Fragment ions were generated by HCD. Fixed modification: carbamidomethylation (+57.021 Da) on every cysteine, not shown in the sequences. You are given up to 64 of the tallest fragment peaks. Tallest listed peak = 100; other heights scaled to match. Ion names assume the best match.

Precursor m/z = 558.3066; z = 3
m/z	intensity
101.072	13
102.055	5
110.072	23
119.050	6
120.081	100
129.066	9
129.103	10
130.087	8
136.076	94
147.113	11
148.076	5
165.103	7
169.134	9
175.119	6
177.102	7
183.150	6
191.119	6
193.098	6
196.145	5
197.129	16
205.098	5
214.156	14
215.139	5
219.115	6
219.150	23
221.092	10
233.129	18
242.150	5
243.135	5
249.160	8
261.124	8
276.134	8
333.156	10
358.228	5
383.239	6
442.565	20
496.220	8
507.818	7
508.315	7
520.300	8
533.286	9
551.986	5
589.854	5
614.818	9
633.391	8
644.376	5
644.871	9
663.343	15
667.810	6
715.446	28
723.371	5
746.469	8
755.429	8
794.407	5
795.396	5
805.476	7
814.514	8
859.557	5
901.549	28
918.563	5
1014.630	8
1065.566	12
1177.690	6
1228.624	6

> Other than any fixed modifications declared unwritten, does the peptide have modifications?
The answer is no.

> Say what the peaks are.
y1 +K = 147.113 | y6 = 715.446 | y6²⁺ = 358.228 | y7 +V = 814.514 | y8 +S = 901.549 | y9 +I = 1014.630 | y9²⁺ = 507.818 | y10 +Y = 1177.690 | y13²⁺ +GFQ = 755.429 | b2 +YG = 221.092 | b4 +FQ = 496.220 | y1-H2O = 129.103 | y1-NH3 = 130.087 | y11-H2O²⁺ = 644.376 | y11-NH3²⁺ = 644.871 | a2 = 193.098 | internal GF-CO = 177.102 | internal GF = 205.098 | internal EL-CO = 215.139 | internal EL = 243.135 | internal FQ = 276.134 | internal GFQ = 333.156 | imm Q = 101.072 | imm E = 102.055 | imm F = 120.081 | imm Y = 136.076

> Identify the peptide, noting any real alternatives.
YGFQYISVGELLRK (confident)

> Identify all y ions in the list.
y1, y6, y7, y8, y9, y10 and y13.